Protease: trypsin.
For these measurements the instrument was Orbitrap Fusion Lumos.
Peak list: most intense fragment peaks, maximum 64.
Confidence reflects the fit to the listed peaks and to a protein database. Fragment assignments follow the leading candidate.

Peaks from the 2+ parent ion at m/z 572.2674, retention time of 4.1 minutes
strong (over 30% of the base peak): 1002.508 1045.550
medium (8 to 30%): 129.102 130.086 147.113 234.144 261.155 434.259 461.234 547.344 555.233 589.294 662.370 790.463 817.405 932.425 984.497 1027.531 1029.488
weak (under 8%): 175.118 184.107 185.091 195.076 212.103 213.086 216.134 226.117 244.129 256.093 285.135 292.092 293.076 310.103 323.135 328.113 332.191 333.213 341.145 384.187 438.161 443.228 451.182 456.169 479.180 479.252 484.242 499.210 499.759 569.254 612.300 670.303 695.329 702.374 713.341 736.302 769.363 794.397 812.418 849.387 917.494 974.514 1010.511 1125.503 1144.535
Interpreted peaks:
- 147.113: y1 +K
- 261.155: y2 +N
- 332.191: y3 +A
- 461.234: y4 +E
- 589.294: y5 +Q
- 702.374: y6 +L
- 817.405: y7 +D
- 932.425: y8 +D
- 1029.488: y9 +P
- 212.103: b2 +NP
- 555.233: b5 +DDL
- 129.102: y1-H2O
- 130.086: y1-NH3
- 244.129: y2-NH3
- 443.228: y4-H2O
- 195.076: b2-NH3
- 310.103: b3-NH3
- 184.107: a2
- 328.113: int(PDD)
- 569.254: int(PDDLQ)
Shortlist:
* NPDDLQEANK (confidence 99%)
Molecular formula: C46H74N14O20
Theoretical neutral mass: 1142.5204 Da
Precursor error: -0.1 ppm
Intensity explained: 28%
Residues the ladder does not order: none